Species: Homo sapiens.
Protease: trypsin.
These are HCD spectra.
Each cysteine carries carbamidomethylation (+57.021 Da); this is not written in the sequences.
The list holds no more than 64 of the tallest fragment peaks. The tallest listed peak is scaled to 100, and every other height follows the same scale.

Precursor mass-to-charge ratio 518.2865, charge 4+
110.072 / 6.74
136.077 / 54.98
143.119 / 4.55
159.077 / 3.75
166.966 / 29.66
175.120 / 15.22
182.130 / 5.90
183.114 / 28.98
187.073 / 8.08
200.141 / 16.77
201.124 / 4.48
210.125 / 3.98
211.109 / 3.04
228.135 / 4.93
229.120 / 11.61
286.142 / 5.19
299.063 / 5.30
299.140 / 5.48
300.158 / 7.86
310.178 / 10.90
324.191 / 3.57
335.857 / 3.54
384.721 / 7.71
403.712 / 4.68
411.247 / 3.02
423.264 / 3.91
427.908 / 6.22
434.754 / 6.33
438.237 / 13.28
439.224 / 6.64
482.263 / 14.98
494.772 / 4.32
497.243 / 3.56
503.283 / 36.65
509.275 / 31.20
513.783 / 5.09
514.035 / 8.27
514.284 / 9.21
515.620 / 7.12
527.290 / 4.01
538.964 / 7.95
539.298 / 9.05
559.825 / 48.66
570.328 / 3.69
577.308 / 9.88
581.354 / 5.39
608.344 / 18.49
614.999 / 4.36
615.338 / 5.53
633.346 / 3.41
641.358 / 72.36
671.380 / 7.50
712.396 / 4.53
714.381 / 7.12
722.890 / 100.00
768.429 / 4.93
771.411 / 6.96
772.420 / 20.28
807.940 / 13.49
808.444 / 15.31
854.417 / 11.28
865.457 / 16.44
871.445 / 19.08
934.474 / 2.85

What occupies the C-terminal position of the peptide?
R, arginine.

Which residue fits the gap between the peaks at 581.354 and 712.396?
Between the peaks lies a gap of 131.042, matching methionine (M), for which the residue mass is 131.040.

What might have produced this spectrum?
- QVLDAVYYLHRMGIVHR (0.99)

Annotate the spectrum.
110.07 is H immonium, 136.08 is Y immonium, 159.08 is internal-DA-CO, 175.12 is y1, 187.07 is internal-DA, 200.14 is a2, 201.12 is internal-LD-CO, 210.13 is b2-H2O, 211.11 is b2-NH3, 228.14 is b2, 229.12 is internal-LD, 286.14 is internal-DAV, 300.16 is internal-LDA, 324.19 is b3-NH3, 335.86 is y8+++, 411.25 is y3, 427.91 is y10+++, 434.75 is y7++, 438.24 is b4-H2O, 439.22 is b4-NH3, 482.26 is y11+++, 494.77 is y8-NH3++, 497.24 is internal-AVYY, 503.28 is y8++, 509.28 is b5-H2O, 513.78 is precursor-H2O++++, 514.04 is precursor-H2O++++ M+1, 514.28 is precursor-H2O++++ M+2, 527.29 is b5, 538.96 is y13+++, 539.30 is y13+++ M+1, 559.83 is y9++, 577.31 is y14+++, 581.35 is y5, 608.34 is b6-H2O, 615.00 is y15+++, 615.34 is y15+++ M+1, 641.36 is y10++, 712.40 is y6, 714.38 is y11-NH3++, 722.89 is y11++, 771.41 is b7-H2O, 772.42 is y12++, 807.94 is y13++, 808.44 is y13++ M+1, 865.46 is y14++, 934.47 is b8-H2O

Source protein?
Calcium/calmodulin-dependent protein kinase type 1D (CAMK1D, Q8IU85), residues 127 to 143.

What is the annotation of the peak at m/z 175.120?
At m/z 175.120 the ion is y1, which denotes the last residue (R), charge 1+.

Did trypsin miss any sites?
1 in total, after R11.